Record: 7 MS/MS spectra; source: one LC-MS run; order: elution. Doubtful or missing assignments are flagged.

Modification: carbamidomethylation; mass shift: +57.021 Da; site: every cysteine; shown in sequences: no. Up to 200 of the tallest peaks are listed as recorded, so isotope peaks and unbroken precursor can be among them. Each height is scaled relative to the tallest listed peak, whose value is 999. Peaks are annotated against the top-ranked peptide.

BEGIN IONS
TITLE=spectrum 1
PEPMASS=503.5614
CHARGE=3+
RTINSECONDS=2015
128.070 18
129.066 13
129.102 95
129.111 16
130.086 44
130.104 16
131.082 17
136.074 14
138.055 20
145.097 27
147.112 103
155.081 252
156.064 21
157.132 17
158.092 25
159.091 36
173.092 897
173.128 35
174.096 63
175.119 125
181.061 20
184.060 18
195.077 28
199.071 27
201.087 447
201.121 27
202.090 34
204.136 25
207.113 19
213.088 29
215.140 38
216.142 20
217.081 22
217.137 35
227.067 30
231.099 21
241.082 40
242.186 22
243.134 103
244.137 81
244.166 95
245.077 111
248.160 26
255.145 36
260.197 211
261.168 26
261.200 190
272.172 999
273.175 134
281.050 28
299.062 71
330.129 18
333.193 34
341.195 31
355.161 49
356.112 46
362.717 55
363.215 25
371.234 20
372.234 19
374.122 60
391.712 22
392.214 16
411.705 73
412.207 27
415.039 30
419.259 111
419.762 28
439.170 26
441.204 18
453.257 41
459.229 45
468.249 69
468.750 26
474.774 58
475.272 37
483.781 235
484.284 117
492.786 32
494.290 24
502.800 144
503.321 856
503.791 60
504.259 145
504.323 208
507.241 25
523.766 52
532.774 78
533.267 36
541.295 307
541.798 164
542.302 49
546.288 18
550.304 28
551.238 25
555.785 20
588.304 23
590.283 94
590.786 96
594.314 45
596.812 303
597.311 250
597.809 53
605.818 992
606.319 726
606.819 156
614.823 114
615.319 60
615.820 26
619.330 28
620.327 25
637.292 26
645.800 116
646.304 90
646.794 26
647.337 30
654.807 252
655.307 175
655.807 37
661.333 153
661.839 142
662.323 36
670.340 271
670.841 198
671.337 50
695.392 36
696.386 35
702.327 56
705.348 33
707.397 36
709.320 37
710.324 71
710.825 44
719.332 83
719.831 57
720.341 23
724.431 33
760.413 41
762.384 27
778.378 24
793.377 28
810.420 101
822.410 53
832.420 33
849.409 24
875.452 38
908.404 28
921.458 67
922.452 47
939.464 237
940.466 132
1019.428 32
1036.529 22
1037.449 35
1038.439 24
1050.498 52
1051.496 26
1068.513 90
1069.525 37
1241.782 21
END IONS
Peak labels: no ion series assigned
Top hit: no reliable match

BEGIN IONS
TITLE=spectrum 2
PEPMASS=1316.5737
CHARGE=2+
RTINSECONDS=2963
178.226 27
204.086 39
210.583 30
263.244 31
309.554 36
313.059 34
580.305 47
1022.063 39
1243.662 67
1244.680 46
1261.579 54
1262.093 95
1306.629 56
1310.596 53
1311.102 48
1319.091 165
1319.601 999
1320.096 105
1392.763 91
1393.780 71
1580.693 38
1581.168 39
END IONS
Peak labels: no ion series assigned
Top hit: not identified

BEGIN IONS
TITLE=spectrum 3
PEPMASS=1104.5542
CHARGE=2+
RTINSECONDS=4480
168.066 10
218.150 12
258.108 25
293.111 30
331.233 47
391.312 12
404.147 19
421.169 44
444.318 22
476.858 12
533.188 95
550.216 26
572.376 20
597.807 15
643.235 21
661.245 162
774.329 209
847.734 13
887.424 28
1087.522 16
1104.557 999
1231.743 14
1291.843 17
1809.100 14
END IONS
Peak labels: no ion series assigned
Top hit: unknown

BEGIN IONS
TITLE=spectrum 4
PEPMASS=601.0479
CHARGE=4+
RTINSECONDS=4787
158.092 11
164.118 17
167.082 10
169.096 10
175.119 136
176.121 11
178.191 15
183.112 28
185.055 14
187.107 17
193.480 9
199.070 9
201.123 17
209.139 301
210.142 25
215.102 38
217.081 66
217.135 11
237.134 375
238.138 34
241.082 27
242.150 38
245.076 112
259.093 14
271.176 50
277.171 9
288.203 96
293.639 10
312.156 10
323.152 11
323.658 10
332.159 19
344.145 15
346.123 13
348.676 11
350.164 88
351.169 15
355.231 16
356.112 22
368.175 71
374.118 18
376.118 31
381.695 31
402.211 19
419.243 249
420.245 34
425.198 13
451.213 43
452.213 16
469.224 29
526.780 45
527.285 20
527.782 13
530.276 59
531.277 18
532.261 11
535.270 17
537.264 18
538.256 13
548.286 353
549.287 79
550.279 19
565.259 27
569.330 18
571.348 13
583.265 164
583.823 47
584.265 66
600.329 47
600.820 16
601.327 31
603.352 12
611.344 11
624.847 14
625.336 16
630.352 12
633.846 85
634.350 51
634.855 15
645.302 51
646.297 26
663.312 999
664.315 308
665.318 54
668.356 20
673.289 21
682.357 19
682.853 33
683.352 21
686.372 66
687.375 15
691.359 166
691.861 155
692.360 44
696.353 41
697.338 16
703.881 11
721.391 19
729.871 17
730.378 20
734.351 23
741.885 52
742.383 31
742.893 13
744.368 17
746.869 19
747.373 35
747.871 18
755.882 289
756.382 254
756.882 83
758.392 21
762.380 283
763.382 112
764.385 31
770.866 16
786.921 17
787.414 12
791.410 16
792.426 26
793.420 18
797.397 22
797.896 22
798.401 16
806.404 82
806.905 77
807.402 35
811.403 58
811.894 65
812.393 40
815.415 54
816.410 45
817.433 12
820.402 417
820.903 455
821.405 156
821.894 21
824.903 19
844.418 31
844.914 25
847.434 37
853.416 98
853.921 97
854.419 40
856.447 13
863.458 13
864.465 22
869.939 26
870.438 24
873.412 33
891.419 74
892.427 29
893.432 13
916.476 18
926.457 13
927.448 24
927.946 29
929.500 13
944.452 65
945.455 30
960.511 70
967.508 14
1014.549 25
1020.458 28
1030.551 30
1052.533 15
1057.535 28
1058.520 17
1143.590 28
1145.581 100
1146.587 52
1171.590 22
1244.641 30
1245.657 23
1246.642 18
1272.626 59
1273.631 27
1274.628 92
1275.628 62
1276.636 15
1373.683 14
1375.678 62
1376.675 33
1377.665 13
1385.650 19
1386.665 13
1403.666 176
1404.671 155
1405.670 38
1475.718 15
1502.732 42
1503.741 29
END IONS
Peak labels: no ion series assigned
Top hit: unknown

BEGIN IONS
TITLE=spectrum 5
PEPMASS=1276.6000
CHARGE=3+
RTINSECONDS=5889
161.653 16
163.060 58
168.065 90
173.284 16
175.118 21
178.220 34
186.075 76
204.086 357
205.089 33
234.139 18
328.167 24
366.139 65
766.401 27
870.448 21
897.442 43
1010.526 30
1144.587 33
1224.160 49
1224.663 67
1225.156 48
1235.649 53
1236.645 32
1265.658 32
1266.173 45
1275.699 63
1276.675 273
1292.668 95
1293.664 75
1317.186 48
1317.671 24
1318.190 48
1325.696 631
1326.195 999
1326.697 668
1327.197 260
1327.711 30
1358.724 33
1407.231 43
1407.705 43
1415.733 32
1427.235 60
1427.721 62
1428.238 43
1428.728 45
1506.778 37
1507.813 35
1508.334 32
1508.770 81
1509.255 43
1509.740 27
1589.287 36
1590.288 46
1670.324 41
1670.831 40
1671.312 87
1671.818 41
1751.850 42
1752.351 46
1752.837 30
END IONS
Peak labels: no ion series assigned
Top hit: unidentified

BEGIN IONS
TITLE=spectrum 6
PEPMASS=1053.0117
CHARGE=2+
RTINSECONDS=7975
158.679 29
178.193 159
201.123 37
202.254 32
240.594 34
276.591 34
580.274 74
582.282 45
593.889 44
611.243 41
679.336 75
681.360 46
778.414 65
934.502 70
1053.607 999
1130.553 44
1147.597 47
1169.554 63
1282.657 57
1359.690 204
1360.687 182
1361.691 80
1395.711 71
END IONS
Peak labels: no ion series assigned
Top hit: unidentified

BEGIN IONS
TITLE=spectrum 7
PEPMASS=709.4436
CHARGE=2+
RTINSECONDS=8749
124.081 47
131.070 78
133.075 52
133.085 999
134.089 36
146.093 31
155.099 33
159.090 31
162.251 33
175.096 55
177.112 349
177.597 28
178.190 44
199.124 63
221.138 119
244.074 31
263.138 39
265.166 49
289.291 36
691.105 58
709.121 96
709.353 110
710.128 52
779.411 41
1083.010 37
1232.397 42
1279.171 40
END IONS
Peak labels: no ion series assigned
Top hit: no reliable match

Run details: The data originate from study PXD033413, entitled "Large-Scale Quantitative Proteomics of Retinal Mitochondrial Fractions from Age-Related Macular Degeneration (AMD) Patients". Sample: Homo sapiens. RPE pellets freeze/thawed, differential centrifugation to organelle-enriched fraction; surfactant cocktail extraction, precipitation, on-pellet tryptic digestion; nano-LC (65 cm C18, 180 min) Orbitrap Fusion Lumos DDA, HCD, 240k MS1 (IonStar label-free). The sample: material: retinal pigment epithelium, organelle-enriched fraction; clinical group: no AMD (Minnesota Grading System stage 1). Protease used: trypsin. Run on Orbitrap Fusion Lumos.